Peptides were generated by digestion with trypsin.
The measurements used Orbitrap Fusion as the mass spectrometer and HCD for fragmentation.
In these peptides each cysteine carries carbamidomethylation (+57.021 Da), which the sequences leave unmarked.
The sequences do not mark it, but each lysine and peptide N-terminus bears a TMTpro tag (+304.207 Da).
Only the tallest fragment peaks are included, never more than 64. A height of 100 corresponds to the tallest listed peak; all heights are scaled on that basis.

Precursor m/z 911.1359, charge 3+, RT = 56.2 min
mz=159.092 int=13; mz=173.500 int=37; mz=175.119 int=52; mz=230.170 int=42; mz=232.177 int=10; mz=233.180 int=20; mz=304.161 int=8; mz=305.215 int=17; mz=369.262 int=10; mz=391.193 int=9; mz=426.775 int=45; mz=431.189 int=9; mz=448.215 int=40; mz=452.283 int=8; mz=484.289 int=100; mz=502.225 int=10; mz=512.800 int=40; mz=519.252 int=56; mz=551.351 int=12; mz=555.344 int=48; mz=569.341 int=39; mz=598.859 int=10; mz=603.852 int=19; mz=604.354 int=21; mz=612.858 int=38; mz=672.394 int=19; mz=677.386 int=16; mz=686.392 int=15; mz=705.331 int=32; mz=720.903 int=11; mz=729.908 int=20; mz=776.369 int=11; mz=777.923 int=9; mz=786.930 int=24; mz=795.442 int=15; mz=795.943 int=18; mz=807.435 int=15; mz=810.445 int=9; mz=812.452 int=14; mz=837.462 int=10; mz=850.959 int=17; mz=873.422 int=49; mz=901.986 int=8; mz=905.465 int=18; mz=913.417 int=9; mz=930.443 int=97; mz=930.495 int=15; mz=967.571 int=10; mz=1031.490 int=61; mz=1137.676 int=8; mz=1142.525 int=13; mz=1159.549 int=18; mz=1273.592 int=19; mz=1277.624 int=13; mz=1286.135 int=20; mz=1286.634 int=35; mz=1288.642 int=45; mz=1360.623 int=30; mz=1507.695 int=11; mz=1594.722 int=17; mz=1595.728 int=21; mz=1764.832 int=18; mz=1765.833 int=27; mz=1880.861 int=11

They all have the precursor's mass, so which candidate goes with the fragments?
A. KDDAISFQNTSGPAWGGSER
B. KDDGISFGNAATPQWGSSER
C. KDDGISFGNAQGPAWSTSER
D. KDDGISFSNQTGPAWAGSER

Answer: D, KDDGISFSNQTGPAWAGSER. Matched b and y fragment ions: 10 for A, 17 for B, 17 for C and 28 for D.

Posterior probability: 0.99
Fragment annotation: [(484.289, "b3(2+)"), (930.443, "y9"), (1031.490, "y10"), (519.252, "y5"), (175.119, "y1"), (873.422, "y8"), (426.775, "b2(2+)"), (448.215, "y4"), (512.800, "b4(2+)"), (569.341, "b5(2+)"), (612.858, "b6(2+)"), (705.331, "y6"), (1360.623, "y13"), (1765.833, "y17 13C"), (786.930, "b9(2+)"), (1595.728, "y15 13C"), (604.354, "b6-H2O(2+) 13C"), (729.908, "b8(2+)"), (603.852, "b6-H2O(2+)"), (1273.592, "y12"), (905.465, "p-NH3(3+)"), (1764.832, "y17"), (1159.549, "y11"), (850.959, "b10(2+)"), (305.215, "whole tag"), (1594.722, "y15"), (677.386, "b7-H2O(2+)"), (686.392, "b7(2+)"), (159.092, "imm. W"), (1142.525, "y11-NH3"), (776.369, "y7"), (1507.695, "y14"), (720.903, "b8-H2O(2+)"), (967.571, "b3"), (369.262, "b1(2+)"), (502.225, "y5-NH3"), (777.923, "b9-H2O(2+)"), (391.193, "y3"), (913.417, "y9-NH3"), (431.189, "y4-NH3"), (304.161, "y2"), (1137.676, "b5")]